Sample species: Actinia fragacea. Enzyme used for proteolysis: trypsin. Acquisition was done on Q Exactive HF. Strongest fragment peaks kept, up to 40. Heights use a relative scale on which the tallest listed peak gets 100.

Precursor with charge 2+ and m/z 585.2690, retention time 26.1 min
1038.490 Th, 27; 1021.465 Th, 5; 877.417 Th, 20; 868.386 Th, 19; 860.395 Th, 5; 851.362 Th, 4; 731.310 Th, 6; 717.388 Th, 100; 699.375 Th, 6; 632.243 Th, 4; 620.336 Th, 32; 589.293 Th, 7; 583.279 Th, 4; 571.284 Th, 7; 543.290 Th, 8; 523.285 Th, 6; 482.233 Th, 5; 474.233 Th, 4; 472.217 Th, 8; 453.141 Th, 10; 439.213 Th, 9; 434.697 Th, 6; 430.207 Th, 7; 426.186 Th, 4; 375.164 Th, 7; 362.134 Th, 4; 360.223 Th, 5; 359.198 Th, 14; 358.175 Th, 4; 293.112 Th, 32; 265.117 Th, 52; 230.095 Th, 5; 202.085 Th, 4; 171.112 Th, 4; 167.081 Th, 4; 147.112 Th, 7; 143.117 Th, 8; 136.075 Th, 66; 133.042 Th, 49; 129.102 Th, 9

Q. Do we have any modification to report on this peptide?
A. Yes, record carbamidomethylation on C3.

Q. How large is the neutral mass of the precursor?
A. The calculation (m/z − 1.00728) × 2 returns 1168.523 Da.

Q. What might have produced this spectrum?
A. YEC[+57.0215]PPYNVK
Confidence: 0.99

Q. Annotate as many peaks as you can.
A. 129.102 (y1-H2O); 133.042 (C(cam) immonium); 136.075 (Y immonium); 147.112 (y1); 265.117 (a2); 293.112 (b2); 358.175 (int. PPY); 359.198 (y6^2); 360.223 (y3); 375.164 (int. PYN); 439.213 (y7^2); 453.141 (b3); 472.217 (int. PPYN); 474.233 (int. PYNV); 523.285 (y4); 571.284 (int. PPYNV); 620.336 (y5); 717.388 (y6); 860.395 (y7-NH3); 877.417 (y7)

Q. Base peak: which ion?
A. The ion observed at m/z 717.388 is y6. It represents the last 6 residues (PPYNVK), charge 1+.